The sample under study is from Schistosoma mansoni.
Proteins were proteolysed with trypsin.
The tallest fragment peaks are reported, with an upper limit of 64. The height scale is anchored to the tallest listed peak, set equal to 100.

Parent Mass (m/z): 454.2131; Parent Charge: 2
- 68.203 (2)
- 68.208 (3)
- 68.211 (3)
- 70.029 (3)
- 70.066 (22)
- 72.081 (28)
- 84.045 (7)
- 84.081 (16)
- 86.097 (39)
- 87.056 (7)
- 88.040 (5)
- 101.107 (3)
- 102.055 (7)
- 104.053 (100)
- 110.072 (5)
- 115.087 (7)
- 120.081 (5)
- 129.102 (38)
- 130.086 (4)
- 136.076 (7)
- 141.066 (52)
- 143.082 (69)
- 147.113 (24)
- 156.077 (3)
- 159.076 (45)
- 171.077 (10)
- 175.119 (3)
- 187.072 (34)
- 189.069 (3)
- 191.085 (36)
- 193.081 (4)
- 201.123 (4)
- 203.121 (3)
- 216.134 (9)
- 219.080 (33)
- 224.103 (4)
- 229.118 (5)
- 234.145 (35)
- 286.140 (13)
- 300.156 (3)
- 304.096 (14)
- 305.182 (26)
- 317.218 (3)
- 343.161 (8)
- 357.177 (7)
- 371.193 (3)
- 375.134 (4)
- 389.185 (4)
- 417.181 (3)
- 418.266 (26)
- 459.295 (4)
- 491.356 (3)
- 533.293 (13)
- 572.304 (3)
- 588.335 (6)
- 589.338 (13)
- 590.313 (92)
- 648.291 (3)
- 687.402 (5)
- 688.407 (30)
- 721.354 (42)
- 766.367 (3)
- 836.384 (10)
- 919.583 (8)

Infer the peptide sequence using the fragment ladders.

Precursor (2+) at m/z 454.2131: neutral mass 906.412 Da.

Reading from the C-terminal end, the y series starts at water plus a proton (19.018):
y1 147.113: +128.095 = K
y2 234.145: +87.032 = S
y3 305.182: +71.037 = A
y4 418.266: +113.084 = L/I
y5 533.293: +115.027 = D
y6 590.313: +57.020 = G
y7 721.354: +131.041 = M
y8 836.384: +115.030 = D
Mass difference, last y ion to MH+: 71.03 = A

Stepping through the b ions from the N-terminus, beginning from a proton (1.007):
b? 187.072: +186.065 = a gap (could be W, or A + D, or E + G, in either order)
b? 375.134: +188.062 = a gap (could be G + M, or S + T, in either order)

The peptide that matches is ADMGDLASK, with a calculated mass of 906.412 Da. Caveat: nothing in these steps tells L from I.

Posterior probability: 0.99
Fragment matches:
| m/z | ion |
|---|---|
| 84.081 | imm K-17 |
| 86.097 | imm L/I |
| 88.040 | imm D |
| 101.107 | imm K |
| 104.053 | imm M |
| 129.102 | y1-18 |
| 130.086 | y1-17 |
| 147.113 | y1 |
| 159.076 | a2 |
| 187.072 | b2 |
| 189.069 | internal MG |
| 201.123 | y4-17(2+) |
| 216.134 | y2-18 |
| 229.118 | internal DL |
| 234.145 | y2 |
| 286.140 | internal GDL |
| 300.156 | internal DLA |
| 304.096 | internal DMG |
| 305.182 | y3 |
| 357.177 | internal GDLA |
| 375.134 | b4 |
| 417.181 | internal MGDL |
| 418.266 | y4 |
| 533.293 | y5 |
| 572.304 | y6-18 |
| 590.313 | y6 |
| 721.354 | y7 |
| 836.384 | y8 |
Probable second peptide in the scan: SMVEAAAVK (2+, m/z 453.24): b2 219.080, y3 317.218, y5 459.295, y6 588.335, y7 687.402